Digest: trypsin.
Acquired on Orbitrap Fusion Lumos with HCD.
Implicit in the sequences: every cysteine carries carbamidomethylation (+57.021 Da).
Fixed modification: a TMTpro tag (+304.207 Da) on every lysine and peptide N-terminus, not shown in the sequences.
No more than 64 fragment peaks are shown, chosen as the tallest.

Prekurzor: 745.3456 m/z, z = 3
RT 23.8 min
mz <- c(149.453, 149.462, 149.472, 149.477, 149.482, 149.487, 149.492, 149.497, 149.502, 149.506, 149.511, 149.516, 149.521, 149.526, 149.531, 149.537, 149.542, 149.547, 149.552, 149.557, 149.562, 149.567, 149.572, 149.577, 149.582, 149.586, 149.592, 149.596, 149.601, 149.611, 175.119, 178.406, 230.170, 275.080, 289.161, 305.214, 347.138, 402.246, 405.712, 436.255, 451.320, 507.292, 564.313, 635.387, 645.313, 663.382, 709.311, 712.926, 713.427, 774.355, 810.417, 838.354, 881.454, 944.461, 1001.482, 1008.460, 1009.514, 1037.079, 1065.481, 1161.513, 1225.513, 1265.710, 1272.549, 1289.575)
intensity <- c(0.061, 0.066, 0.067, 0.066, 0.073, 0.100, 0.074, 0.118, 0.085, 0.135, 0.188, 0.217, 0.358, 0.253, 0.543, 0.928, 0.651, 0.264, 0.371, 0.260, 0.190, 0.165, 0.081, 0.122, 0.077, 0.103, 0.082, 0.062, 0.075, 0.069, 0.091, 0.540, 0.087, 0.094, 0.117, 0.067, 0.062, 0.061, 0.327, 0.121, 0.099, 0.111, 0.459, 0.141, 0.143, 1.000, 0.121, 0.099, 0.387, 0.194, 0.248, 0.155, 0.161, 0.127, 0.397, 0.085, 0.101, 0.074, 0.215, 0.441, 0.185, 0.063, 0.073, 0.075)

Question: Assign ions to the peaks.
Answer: 175.119 is y1 | 289.161 is y2 | 402.246 is y3 | 709.311 is y5 | 838.354 is y6 | 1008.460 is y8 | 1065.481 is y9 | 1225.513 is y10 | 436.255 is b1 | 507.292 is b2 | 564.313 is b3 | 663.382 is b4 | 810.417 is b5 | 881.454 is b6 | 1009.514 is b7 | 645.313 is y5-CH4SO | 774.355 is y6-CH4SO | 944.461 is y8-CH4SO | 1001.482 is y9-CH4SO | 1161.513 is y10-CH4SO | 1289.575 is y11-CH4SO | 635.387 is a4 | 275.080 is internal CGG | 347.138 is internal M(ox)AQ | 305.214 is whole tag

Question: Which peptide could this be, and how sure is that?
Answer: MAGVM(ox)AQCGGLECM(ox)LNR
Estimated confidence: 0.99

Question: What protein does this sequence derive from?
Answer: E3 ubiquitin-protein ligase UBR4 (UBR4, Q5T4S7), residues 4475 to 4491.